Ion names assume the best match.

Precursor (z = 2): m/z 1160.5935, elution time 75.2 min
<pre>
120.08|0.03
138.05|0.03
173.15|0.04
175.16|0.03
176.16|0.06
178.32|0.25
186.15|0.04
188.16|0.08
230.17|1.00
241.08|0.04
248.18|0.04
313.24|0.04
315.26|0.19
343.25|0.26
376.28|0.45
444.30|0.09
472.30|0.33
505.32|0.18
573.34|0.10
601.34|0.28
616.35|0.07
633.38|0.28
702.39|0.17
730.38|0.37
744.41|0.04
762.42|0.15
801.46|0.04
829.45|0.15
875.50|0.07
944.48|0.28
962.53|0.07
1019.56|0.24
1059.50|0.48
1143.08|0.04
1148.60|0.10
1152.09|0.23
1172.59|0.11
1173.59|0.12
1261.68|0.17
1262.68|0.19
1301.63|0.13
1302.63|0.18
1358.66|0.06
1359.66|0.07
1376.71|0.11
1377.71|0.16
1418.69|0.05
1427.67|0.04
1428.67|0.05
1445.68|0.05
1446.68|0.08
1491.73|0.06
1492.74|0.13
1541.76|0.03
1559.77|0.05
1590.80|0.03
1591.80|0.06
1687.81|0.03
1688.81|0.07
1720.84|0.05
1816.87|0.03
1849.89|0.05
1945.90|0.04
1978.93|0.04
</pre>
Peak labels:
intact tag: 230.17
a1: 315.26
b1: 343.25
y1: 376.28
a2: 444.30
b2: 472.30
y2: 505.32
y3-NH3: 616.35
y3: 633.38
y4-H2O: 744.41
y4: 762.42
y5: 875.50
b6: 944.48
y6: 962.53
y7: 1019.56
b7: 1059.50
y8: 1148.60
precursor-NH3^2: 1152.09
b8: 1172.59
b8 iso1: 1173.59
y9: 1261.68
y9 iso1: 1262.68
b9: 1301.63
b9 iso1: 1302.63
b10: 1358.66
b10 iso1: 1359.66
y10: 1376.71
y10 iso1: 1377.71
b11-H2O: 1427.67
b11-NH3: 1428.67
b11: 1445.68
b11 iso1: 1446.68
y11: 1491.73
b12-NH3: 1541.76
b13: 1687.81
y13: 1720.84
Leading candidate: [TMT6plex]-LEQQTDDLEGSLEQEK[TMT6plex]
How sure: 99%
Modifications: a TMT 6/10/11-plex tag on the N-terminus and a TMT 6/10/11-plex tag on K16
Elemental formula: C92[13C]8H164N22[15N]2O38
Mass error: -5.3 ppm
Intensity explained: 72%
Cleavages seen: 14 of 15
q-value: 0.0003
Protein: Myosin, heavy polypeptide 13, skeletal muscle (Myh13, B1AR69)
Protein positions: 1031-1046
Precursor neutral mass: 2319.172 Da
Order not fixed by the main ion series: Q4-T5

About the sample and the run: In terms of species, the sample is from Mus musculus. Sample details: strain: C57BL/6J; material: quadriceps muscle; extract: TiO2 phosphopeptide enrichment (acetyl-lysine flow-through); sex: female; mixed groups: young, aged, aged + Corylin, pooled reference. Protease for the digest: trypsin. The mass spectrometer used for acquisition was Orbitrap Fusion Lumos.